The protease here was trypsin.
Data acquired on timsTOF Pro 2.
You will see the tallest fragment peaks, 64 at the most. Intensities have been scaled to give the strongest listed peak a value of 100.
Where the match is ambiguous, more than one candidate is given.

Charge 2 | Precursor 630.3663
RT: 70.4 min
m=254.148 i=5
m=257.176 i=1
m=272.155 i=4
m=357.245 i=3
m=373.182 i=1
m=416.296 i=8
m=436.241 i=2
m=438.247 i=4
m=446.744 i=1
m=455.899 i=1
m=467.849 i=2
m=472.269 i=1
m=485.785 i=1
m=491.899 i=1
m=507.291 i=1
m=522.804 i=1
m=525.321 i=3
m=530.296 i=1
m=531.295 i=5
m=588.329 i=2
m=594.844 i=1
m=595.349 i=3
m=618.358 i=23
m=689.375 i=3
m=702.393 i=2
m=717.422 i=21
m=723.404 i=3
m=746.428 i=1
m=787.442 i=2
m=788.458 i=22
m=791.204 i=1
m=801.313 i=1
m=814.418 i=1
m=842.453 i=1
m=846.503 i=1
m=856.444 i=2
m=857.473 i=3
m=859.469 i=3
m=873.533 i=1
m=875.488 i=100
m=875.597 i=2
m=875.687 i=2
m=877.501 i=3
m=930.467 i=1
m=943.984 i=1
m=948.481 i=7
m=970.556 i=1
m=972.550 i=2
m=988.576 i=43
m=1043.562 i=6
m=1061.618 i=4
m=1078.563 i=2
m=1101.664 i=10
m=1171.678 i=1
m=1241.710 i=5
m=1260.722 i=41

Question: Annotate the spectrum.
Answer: 254.148 b3-H2O, 416.296 y3, 438.247 y8^2+, 472.269 b5, 485.785 y9-H2O^2+, 594.844 y11^2+, 618.358 y5, 717.422 y6, 788.458 y7, 857.473 y8-H2O, 875.488 y8, 970.556 y9-H2O, 972.550 b10, 988.576 y9, 1101.664 y10, 1171.678 y11-NH3

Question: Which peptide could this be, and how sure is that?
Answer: ASLISAVSDKLR - secure

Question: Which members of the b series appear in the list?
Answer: b5 and b10.

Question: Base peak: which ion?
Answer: Peak at m/z 875.488, assigned y8: the last 8 residues (SAVSDKLR), charge 1+.

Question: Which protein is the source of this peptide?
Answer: Tumor susceptibility gene 101 protein (TSG101, Q99816), residues 228 to 239.